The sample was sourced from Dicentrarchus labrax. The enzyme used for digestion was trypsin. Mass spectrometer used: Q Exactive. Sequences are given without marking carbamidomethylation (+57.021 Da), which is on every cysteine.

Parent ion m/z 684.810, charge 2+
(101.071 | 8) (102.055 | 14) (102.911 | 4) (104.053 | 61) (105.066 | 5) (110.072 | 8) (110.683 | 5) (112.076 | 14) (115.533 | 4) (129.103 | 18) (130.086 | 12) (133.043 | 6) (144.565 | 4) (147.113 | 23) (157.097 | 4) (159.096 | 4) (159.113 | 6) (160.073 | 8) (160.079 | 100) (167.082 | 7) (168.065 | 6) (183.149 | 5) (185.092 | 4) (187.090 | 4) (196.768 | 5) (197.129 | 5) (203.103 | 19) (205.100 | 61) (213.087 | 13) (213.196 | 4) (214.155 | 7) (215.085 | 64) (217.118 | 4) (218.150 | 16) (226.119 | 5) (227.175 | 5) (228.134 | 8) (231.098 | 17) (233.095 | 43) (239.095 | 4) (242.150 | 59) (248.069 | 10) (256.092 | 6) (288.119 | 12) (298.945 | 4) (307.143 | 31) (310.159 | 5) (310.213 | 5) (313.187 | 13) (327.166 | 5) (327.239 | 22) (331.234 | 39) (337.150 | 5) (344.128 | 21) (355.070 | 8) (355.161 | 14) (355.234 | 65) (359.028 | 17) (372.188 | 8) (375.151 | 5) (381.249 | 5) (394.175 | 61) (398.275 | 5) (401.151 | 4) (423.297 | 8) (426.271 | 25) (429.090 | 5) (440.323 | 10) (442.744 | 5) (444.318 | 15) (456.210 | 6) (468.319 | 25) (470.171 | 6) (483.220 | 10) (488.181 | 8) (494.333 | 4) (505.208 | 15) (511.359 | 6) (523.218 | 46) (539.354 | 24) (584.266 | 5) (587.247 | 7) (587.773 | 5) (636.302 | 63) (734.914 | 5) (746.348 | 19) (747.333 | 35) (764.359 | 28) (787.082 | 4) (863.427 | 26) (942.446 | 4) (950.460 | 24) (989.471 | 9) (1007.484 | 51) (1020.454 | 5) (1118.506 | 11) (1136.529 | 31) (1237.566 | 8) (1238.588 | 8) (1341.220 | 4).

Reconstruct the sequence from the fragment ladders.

The uncharged mass of the precursor at m/z 684.810 (2+) is 1367.605 Da.

y-ion series, C-terminus onward, starting at 19.018 (water plus a proton):
y1 147.113: +128.095 = K
y2 307.143: +160.030 = C(+57.02)
y3 394.175: +87.032 = S
y4 523.218: +129.043 = E
y5 636.302: +113.084 = L/I
y6 764.359: +128.057 = Q
y7 863.427: +99.068 = V
y8 950.460: +87.033 = S
y9 1007.484: +57.024 = G
y10 1136.529: +129.045 = E
y11 1237.566: +101.037 = T
Whole peptide (MH+) minus the last y ion: 131.05 = M

matched_peptide = MTEGSVQLESCK; calculated_mass = 1367.606 Da. Note that the steps do not separate L from I.

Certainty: confident, 99%
Peak labels: imm. Q 101.07; imm. E 102.06; imm. M 104.05; y1-H2O 129.10; y1-NH3 130.09; imm. C(cam) 133.04; y1 147.11; internal TE-CO 203.10; a2 205.10; internal TE-H2O 213.09; internal QL-CO 214.16; b2-H2O 215.09; internal VQ 228.13; internal TE 231.10; b2 233.10; internal QL 242.15; internal SC 248.07; internal TEG 288.12; y2 307.14; b3-H2O 344.13; internal GSVQ 372.19; internal TEGS 375.15; y3 394.18; b4-H2O 401.15; b5-H2O 488.18; y4-H2O 505.21; y4 523.22; b6-H2O 587.25; y5 636.30; y6-H2O 746.35; y6-NH3 747.33; y6 764.36; y7 863.43; y8 950.46; y9-H2O 989.47; y9 1007.48; y10-H2O 1118.51; y10 1136.53; y11 1237.57